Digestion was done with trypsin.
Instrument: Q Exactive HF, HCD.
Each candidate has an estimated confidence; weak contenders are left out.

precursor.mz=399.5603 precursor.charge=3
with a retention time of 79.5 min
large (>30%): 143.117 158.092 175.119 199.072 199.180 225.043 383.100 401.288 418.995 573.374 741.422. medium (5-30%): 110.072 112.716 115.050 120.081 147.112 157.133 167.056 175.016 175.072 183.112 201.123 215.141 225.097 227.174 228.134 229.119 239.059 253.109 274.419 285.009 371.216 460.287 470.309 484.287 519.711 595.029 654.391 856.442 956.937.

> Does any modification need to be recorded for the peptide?
Modifications to report: none.

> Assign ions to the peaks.
110.072 [Imm-H], 115.050 [b2], 147.112 [y1], 228.134 [b3], 371.216 [y7^2], 484.287 [y4], 654.391 [y6], 741.422 [y7], 856.442 [y8]

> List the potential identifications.
GGILDSGLSHLK 0.99